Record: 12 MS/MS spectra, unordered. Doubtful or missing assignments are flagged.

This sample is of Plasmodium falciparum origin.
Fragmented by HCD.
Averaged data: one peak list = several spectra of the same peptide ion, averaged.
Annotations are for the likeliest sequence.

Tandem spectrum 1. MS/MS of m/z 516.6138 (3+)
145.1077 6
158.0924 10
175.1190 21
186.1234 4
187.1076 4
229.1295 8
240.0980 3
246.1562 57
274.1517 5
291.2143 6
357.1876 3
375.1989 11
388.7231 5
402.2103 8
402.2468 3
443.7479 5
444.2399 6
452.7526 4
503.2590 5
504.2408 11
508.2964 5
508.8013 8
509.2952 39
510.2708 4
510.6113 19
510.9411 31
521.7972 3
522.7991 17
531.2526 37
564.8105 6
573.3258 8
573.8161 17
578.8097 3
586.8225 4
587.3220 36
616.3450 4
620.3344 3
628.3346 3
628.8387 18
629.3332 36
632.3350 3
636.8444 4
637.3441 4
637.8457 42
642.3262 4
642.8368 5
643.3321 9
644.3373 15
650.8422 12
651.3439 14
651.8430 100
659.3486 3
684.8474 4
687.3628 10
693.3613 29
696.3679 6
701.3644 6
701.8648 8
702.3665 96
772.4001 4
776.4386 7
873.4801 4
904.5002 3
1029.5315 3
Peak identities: 651.8430 is b8++; 246.1562 is y2+; 637.8457 is y9++; 509.2952 is y7++; 531.2526 is b3+; 587.3220 is b7++; 629.3332 is y9-NH3++; 510.9411 is precursor-NH3+++; 175.1190 is y1+; 510.6113 is precursor-H2O+++; 628.8387 is y9-H2O++; 573.8161 is y8++; 522.7991 is b6++; 644.3373 is b4+; 504.2408 is y4+; 375.1989 is y3+; 158.0924 is y1-NH3+; 687.3628 is b9++; 643.3321 is b8-NH3++; 229.1295 is y2-NH3+; 402.2103 is b2+; 776.4386 is y5+; 444.2399 is y6-NH3++; 145.1077 is cleaved tag; 564.8105 is y8-H2O++; 642.8368 is b8-H2O++; 503.2590 is a3+; 443.7479 is y6-H2O++; 274.1517 is b1+; 388.7231 is y5++; 616.3450 is a4+; 772.4001 is b5+; 452.7526 is y6++; 578.8097 is b7-NH3++; 904.5002 is y6+; 402.2468 is internal K[iTRAQ4plex]E; 659.3486 is internal QK[iTRAQ4plex]EE; 357.1876 is y3-H2O+
What it could be: {"[iTRAQ4plex]-EQELQK[iTRAQ4plex]EEAR": "99%"}
Elemental formula: C59[13C]6H110N18[15N]2O23

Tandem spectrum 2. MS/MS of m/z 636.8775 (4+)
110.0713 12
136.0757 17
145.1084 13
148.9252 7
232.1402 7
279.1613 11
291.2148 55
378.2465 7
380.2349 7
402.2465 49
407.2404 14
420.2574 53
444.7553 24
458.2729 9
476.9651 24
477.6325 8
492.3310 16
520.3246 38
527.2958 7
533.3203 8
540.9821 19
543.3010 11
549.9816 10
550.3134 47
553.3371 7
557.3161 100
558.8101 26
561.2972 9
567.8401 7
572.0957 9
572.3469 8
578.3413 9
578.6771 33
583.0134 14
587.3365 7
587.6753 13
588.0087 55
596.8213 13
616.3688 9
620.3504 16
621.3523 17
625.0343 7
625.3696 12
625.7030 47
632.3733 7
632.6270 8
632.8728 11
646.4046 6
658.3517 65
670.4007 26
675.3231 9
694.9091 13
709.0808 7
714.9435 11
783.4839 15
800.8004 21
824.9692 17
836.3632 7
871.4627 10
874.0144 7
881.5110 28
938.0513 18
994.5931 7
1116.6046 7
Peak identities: 557.3161 is y3+; 588.0087 is b11+++; 291.2148 is y1+; 420.2574 is y2+; 402.2465 is y2-H2O+; 550.3134 is b10+++; 625.7030 is b12+++; 881.5110 is b11++; 670.4007 is y4+; 558.8101 is b7++; 444.7553 is b5++; 476.9651 is y9+++; 938.0513 is b12++; 136.0757 is immonium Y; 824.9692 is b10++; 783.4839 is y5+; 145.1084 is cleaved tag; 694.9091 is b8++; 110.0713 is immonium H; 279.1613 is y3++; 714.9435 is y9++; 632.8728 is precursor-NH3++++ isotope; 572.0957 is y15++++; 572.3469 is y15++++ isotope; 632.6270 is precursor-NH3++++; 533.3203 is internal K[iTRAQ4plex]PY; 994.5931 is b13++; 232.1402 is a1+; 380.2349 is b4++; 632.3733 is precursor-H2O++++; 1116.6046 is b7+; 709.0808 is b14+++; 646.4046 is internal K[iTRAQ4plex]PYI
What it could be: {"[iTRAQ4plex]-DQK[iTRAQ4plex]VELDK[iTRAQ4plex]PYILIHEK[iTRAQ4plex]": "99%"}
Elemental formula: C106[13C]12H194N26[15N]4O31

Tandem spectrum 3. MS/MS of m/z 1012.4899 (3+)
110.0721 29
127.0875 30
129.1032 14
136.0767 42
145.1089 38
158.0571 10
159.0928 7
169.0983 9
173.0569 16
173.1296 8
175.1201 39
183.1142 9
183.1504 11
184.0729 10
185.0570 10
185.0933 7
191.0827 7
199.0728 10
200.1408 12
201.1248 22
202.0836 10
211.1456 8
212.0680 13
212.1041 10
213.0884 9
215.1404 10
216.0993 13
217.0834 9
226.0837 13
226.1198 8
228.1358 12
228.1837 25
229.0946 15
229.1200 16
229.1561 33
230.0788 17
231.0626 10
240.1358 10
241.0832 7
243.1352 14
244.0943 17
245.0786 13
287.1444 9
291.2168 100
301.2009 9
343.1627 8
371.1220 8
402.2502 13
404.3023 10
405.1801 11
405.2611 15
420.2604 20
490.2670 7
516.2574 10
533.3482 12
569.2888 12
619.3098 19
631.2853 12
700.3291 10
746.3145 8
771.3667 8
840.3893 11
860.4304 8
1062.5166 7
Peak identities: 136.0767 is immonium Y; 175.1201 is y1+; 145.1089 is cleaved tag; 569.2888 is b3+; 840.3893 is b6-H2O+; 700.3291 is b4+; 771.3667 is b5+
What it could be: {"[iTRAQ4plex]-FYNMASIQPAAFNNISQNGNQSFTAR": "60%"}

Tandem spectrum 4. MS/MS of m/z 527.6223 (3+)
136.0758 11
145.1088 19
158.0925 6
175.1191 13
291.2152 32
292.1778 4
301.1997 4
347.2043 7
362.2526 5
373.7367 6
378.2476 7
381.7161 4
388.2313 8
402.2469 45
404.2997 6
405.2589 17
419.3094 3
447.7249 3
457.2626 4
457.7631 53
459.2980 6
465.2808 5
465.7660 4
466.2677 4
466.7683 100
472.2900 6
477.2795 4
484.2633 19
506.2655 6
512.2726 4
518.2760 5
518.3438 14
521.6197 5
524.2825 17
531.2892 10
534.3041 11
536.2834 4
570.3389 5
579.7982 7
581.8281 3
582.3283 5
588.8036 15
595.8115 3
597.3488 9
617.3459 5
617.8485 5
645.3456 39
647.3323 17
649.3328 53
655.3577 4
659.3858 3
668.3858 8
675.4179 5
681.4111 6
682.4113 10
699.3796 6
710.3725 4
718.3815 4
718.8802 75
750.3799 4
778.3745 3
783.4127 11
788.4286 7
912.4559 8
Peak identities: 466.7683 is y6++; 457.7631 is y6-H2O++; 649.3328 is b4+; 402.2469 is y3+; 645.3456 is y9++; 145.1088 is cleaved tag; 647.3323 is b8++; 524.2825 is y7++; 405.2589 is b2+; 588.8036 is y8++; 175.1191 is y1+; 534.3041 is b3+; 531.2892 is y4+; 579.7982 is y8-H2O++; 158.0925 is y1-NH3+; 521.6197 is precursor-H2O+++; 292.1778 is b1+; 750.3799 is a5+; 778.3745 is b5+
What it could be: {"[iTRAQ4plex]-FIEDEK[iTRAQ4plex]ENIR": "99%"}
Elemental formula: C64[13C]6H113N17[15N]2O22

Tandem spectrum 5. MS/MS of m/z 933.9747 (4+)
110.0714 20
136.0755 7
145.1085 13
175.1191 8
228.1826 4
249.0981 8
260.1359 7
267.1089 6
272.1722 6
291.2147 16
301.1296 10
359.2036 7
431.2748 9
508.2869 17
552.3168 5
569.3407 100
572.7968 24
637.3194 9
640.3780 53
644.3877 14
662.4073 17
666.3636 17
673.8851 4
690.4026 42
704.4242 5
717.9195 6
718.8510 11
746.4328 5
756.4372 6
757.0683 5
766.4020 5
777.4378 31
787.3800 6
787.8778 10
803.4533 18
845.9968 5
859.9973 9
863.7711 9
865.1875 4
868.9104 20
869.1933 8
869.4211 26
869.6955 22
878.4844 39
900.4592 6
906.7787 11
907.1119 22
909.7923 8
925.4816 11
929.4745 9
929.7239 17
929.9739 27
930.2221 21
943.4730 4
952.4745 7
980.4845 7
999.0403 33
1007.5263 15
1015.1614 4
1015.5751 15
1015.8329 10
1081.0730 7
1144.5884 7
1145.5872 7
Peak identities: 569.3407 is y5+; 640.3780 is y6+; 690.4026 is b4+; 878.4844 is y8+; 999.0403 is b14++; 777.4378 is y7+; 929.9739 is precursor-NH3++++ isotope; 869.4211 is y14++ isotope; 572.7968 is y10++; 907.1119 is y21+++ isotope; 930.2221 is precursor-NH3++++ 2nd isotope; 868.9104 is y14++; 110.0714 is immonium H; 803.4533 is b11++; 666.3636 is b14+++; 508.2869 is b7++; 662.4073 is a4+; 929.7239 is precursor-NH3++++; 1007.5263 is y9+; 1015.5751 is b7+; 644.3877 is b8++; 145.1085 is cleaved tag; 906.7787 is y21+++; 718.8510 is y12++; 787.8778 is y13++ isotope; 301.1296 is internal YH; 859.9973 is b12++; 637.3194 is y11++; 929.4745 is precursor-H2O++++; 431.2748 is internal SAK[iTRAQ4plex]; 863.7711 is b18+++; 869.1933 is y27++++; 175.1191 is y1+; 249.0981 is internal EH-H2O; 952.4745 is b20+++; 260.1359 is b1+; 359.2036 is y3+; 136.0755 is immonium Y; 1145.5872 is y10+ isotope; 1144.5884 is y10+; 267.1089 is internal EH; 717.9195 is b9++; 787.3800 is y13++; 272.1722 is y2+; 766.4020 is b16+++; 746.4328 is b10++; 552.3168 is y5-NH3+; 1015.1614 is y24+++
What it could be: {"[iTRAQ4plex]-DSAK[iTRAQ4plex]PLDK[iTRAQ4plex]FGNIYDYHYEHETHAPLSPR": "99%"}
Elemental formula: C161[13C]9H250N43[15N]3O49

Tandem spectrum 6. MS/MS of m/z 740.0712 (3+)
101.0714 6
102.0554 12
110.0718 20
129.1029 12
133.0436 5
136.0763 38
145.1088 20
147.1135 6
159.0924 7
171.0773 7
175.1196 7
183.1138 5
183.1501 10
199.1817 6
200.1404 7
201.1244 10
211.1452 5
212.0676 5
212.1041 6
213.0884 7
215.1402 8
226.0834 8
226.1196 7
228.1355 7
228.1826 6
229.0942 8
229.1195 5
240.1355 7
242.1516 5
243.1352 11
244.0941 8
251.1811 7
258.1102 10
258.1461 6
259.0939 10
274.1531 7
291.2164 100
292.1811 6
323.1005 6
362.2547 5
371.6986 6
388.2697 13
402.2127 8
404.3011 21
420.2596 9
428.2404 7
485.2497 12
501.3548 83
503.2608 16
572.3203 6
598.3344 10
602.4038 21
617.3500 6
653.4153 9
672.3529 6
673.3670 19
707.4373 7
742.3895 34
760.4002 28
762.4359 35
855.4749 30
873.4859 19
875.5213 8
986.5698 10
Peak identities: 291.2164 is y1+; 501.3548 is y3+; 762.4359 is y5+; 742.3895 is b6-H2O+; 855.4749 is b7-H2O+; 760.4002 is b6+; 404.3011 is y2+; 602.4038 is y4+; 145.1088 is cleaved tag; 673.3670 is b5+; 873.4859 is b7+; 503.2608 is b3+; 102.0554 is immonium E; 485.2497 is b3-H2O+; 243.1352 is internal IE; 986.5698 is b8+; 598.3344 is b4-H2O+; 201.1244 is internal SL; 183.1501 is internal PI-CO; 215.1402 is internal TI; 402.2127 is b2+; 875.5213 is y6+; 226.0834 is internal EN-H2O; 229.0942 is internal NN; 244.0941 is internal EN; 200.1404 is internal NI-CO; 274.1531 is b1+; 251.1811 is y3++; 228.1355 is internal NI; 240.1355 is internal IGS-H2O; 101.0714 is immonium Q; 258.1461 is internal IGS; 183.1138 is internal SL-H2O; 133.0436 is immonium C(cam); 211.1452 is internal PI
What it could be: {"[iTRAQ4plex]-EQTIGSLIENNIC[Carbamidomethyl]TPIK[iTRAQ4plex]": "99%"}
Elemental formula: C90[13C]6H164N24[15N]2O31S

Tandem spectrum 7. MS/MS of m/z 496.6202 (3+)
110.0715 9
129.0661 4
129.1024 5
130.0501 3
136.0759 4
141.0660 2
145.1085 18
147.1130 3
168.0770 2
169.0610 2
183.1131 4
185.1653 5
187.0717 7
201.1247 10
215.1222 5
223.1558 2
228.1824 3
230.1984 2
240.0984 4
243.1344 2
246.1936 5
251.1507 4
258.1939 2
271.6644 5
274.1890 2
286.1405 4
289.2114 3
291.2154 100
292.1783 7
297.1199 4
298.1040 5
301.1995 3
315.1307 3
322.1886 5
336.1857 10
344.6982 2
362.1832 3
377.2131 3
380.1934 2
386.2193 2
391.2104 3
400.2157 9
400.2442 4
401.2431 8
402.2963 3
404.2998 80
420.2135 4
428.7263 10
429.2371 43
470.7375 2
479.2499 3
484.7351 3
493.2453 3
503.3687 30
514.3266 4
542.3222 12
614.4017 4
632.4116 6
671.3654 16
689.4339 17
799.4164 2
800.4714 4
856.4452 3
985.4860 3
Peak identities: 291.2154 is y1+; 404.2998 is y2+; 429.2371 is b2+; 503.3687 is y3+; 145.1085 is cleaved tag; 689.4339 is y5+; 671.3654 is b4+; 542.3222 is b3+; 336.1857 is b4++; 428.7263 is b6++; 400.2157 is b5++; 110.0715 is immonium H; 401.2431 is a2+; 292.1783 is b1+; 187.0717 is internal GE; 632.4116 is y4+; 215.1222 is b2++; 271.6644 is b3++; 514.3266 is a3+; 614.4017 is y4-H2O+; 251.1507 is internal HL; 420.2135 is b6-NH3++; 400.2442 is y6-H2O++; 800.4714 is y6-NH3+; 286.1405 is internal GEV; 297.1199 is internal EQG-H2O; 856.4452 is b6+; 493.2453 is b7++; 985.4860 is b7+; 362.1832 is internal HLE-H2O; 484.7351 is b7-NH3++; 315.1307 is internal EQG; 391.2104 is b5-H2O++; 243.1344 is internal LE; 799.4164 is b5+; 274.1890 is y1-NH3+; 169.0610 is internal GE-H2O; 223.1558 is internal HL-CO; 380.1934 is internal HLE
What it could be: {"[iTRAQ4plex]-FHLEQGEVIK[iTRAQ4plex]": "99%"}
Elemental formula: C63[13C]6H110N16[15N]2O18

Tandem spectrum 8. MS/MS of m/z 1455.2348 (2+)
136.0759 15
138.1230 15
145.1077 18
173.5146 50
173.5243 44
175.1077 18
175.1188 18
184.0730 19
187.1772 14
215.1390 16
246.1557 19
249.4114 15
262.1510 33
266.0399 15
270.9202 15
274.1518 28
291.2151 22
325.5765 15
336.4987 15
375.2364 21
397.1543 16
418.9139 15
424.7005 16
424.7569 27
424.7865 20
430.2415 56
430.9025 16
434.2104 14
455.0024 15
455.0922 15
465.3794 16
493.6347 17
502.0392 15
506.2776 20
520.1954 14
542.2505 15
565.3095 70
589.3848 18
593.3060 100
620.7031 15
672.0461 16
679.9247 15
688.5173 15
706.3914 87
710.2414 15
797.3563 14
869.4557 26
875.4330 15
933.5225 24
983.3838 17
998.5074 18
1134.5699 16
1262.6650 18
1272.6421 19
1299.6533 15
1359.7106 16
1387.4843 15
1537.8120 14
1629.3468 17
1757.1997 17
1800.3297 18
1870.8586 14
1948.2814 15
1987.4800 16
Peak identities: 593.3060 is b4+; 706.3914 is b5+; 565.3095 is a4+; 430.2415 is b3+; 262.1510 is y2+; 274.1518 is b1+; 869.4557 is b6+; 933.5225 is y8+; 375.2364 is y3+; 506.2776 is y4+; 1272.6421 is b10+; 246.1557 is a1+; 175.1188 is y1+; 145.1077 is cleaved tag; 136.0759 is immonium Y; 434.2104 is internal ANFT
What it could be: {"[iTRAQ4plex]-EVGYLYQFGANFTNLDNSLLMISR": "90%"}
Elemental formula: C129[13C]3H201N32[15N]O39S

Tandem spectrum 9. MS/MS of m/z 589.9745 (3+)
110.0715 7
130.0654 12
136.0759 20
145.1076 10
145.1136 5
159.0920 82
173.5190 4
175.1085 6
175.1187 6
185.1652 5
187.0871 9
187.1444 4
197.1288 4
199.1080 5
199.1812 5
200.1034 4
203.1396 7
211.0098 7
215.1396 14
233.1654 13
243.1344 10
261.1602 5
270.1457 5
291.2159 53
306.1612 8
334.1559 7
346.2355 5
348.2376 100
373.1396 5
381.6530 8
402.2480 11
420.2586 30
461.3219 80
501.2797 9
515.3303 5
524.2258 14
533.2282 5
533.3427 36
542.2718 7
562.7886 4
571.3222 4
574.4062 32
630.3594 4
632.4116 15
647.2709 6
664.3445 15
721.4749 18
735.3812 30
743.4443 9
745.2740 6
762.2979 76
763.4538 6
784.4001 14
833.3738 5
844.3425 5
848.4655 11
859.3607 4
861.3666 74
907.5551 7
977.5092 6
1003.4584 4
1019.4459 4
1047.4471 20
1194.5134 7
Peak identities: 348.2376 is y2+; 159.0920 is immonium W; 461.3219 is y3+; 762.2979 is b5+; 861.3666 is b6+; 291.2159 is y1+; 574.4062 is y4+; 1047.4471 is b7+; 721.4749 is y5+; 233.1654 is internal FI-CO; 145.1076 is cleaved tag; 306.1612 is internal WF-CO; 907.5551 is y6+; 334.1559 is internal WF; 1194.5134 is b8+; 745.2740 is b5-NH3+; 647.2709 is b4+; 533.2282 is b3+; 833.3738 is a6+; 261.1602 is internal FI; 844.3425 is b6-NH3+; 1019.4459 is a7+
What it could be: {"[iTRAQ4plex]-C[Carbamidomethyl]NNNDVWFILGK[iTRAQ4plex]": "99%"}
Elemental formula: C74[13C]6H122N20[15N]2O21S

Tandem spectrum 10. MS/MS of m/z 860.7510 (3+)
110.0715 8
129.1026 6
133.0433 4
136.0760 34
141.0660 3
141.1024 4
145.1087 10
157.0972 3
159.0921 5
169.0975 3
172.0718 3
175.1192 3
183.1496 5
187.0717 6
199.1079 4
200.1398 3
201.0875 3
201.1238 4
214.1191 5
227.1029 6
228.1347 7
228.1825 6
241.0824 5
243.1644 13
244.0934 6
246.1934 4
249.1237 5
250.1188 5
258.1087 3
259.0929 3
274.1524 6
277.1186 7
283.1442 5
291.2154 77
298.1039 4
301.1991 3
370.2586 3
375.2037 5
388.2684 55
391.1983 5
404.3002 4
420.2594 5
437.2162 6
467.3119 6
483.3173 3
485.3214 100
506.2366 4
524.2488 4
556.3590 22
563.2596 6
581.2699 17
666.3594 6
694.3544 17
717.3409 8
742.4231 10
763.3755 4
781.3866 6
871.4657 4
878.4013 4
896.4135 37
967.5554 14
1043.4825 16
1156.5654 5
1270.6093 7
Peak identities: 485.3214 is y3+; 291.2154 is y1+; 388.2684 is y2+; 896.4135 is b7+; 136.0760 is immonium Y; 556.3590 is y4+; 694.3544 is b5+; 581.2699 is b4+; 1043.4825 is b8+; 243.1644 is y3++; 145.1087 is cleaved tag; 742.4231 is y6+; 228.1347 is internal LN; 277.1186 is internal FE; 1270.6093 is b10+; 187.0717 is internal EG; 666.3594 is a5+; 274.1524 is b1+; 563.2596 is b4-H2O+; 467.3119 is y3-H2O+; 781.3866 is b6+; 437.2162 is b2+; 241.0824 is internal EE-H2O; 1156.5654 is b9+; 375.2037 is internal FLN; 391.1983 is internal LNY; 249.1237 is internal FE-CO; 878.4013 is b7-H2O+; 524.2488 is b3+; 141.1024 is internal AP-CO; 201.1238 is internal LS; 871.4657 is y7+; 763.3755 is b6-H2O+; 506.2366 is b3-H2O+; 259.0929 is internal EE; 258.1087 is internal GEA; 169.0975 is internal AP; 370.2586 is y2-H2O+; 201.0875 is internal EA; 200.1398 is internal LN-CO
What it could be: {"[iTRAQ4plex]-EYSGLSDFLNYFEEGEAPPK[iTRAQ4plex]": "99%"}
Elemental formula: C113[13C]6H170N24[15N]2O38

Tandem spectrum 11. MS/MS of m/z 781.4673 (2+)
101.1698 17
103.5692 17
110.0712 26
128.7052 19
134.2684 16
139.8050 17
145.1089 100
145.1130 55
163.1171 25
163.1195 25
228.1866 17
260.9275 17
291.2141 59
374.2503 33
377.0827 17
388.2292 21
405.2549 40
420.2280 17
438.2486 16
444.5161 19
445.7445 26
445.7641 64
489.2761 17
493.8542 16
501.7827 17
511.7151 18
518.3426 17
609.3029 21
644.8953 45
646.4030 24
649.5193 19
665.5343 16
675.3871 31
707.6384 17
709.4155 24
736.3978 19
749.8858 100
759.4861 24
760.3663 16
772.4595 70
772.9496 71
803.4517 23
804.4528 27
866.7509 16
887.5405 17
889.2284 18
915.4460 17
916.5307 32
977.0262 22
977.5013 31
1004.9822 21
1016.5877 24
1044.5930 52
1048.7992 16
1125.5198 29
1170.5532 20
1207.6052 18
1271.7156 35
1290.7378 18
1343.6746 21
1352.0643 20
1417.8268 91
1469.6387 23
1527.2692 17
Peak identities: 145.1089 is cleaved tag; 772.9496 is precursor-NH3++; 772.4595 is precursor-H2O++; 291.2141 is y1+; 1044.5930 is b6+; 644.8953 is y8++; 405.2549 is y2+; 1271.7156 is b8+; 916.5307 is b5+; 675.3871 is b3+; 1016.5877 is y7+; 759.4861 is y5+; 646.4030 is y4+; 803.4517 is b4+; 388.2292 is y2-NH3+; 887.5405 is y6+; 518.3426 is y3+
What it could be: {"[iTRAQ4plex]-EK[iTRAQ4plex]EQLQLNK[iTRAQ4plex]": "99%"}
Elemental formula: C60[13C]9H120N17[15N]3O20

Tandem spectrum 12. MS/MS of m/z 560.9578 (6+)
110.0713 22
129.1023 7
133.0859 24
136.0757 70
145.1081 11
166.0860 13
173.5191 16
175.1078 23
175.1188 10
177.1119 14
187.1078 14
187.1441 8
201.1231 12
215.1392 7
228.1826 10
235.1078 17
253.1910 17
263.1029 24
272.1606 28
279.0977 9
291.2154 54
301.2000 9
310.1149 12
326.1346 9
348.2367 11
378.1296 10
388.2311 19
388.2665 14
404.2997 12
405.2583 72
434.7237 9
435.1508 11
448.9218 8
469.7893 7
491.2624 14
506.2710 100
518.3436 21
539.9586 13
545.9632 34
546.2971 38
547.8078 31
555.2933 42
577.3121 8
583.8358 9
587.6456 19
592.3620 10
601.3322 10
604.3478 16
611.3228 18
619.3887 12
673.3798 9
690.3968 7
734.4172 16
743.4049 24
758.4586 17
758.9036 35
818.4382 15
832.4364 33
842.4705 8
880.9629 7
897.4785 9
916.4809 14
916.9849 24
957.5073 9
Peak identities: 506.2710 is b12+++; 405.2583 is y2+; 136.0757 is immonium Y; 291.2154 is y1+; 555.2933 is b13+++; 758.9036 is b12++; 832.4364 is b13++; 547.8078 is b8++; 263.1029 is internal DF; 916.9849 is b15++ isotope; 110.0713 is immonium H; 518.3436 is y3+; 587.6456 is b14+++; 388.2311 is y2-NH3+; 611.3228 is b15+++; 235.1078 is internal DF-CO; 604.3478 is b9++; 734.4172 is y5+; 916.4809 is b15++; 187.1078 is internal VS; 491.2624 is b7++; 619.3887 is y4+; 310.1149 is internal HGD; 145.1081 is cleaved tag; 435.1508 is internal GDFD; 378.1296 is internal DFD; 434.7237 is b6++; 897.4785 is y6+; 957.5073 is b16-NH3++; 279.0977 is internal YD; 448.9218 is b10+++; 187.1441 is internal TL-CO; 880.9629 is b14++; 215.1392 is internal TL
What it could be: {"[iTRAQ4plex]-EDRVSHLLIHGDFPAVGDFDVYDTLNK[iTRAQ4plex]": "99%"}
Elemental formula: C146[13C]6H230N38[15N]2O46